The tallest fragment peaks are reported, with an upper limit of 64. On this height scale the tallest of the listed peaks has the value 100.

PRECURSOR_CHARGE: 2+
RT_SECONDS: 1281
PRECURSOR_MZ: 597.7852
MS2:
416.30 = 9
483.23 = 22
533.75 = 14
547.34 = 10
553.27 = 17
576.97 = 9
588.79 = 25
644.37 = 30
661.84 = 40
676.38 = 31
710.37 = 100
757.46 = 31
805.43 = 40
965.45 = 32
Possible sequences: {"AGTC[Carbamidomethyl]EEMIKR": "50%", "AGTC[Carbamidomethyl]EEMLKR": "50%"}
I/L variants: identical fragment masses.
Precursor neutral mass: 1193.556 Da
Ion assignments under the best match:
y3	416.30
y7^2	483.23
y8^2	533.75
y4	547.34
y9-H2O^2	553.27
precursor-H2O^2	588.79
y5	676.38
y7	965.45

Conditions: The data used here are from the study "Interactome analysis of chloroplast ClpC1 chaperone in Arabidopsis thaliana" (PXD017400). The origin of the sample is Arabidopsis thaliana. The sample: material: rosette leaf, StrepTactin affinity eluate. Digestion protease: trypsin. Acquired on Q Exactive.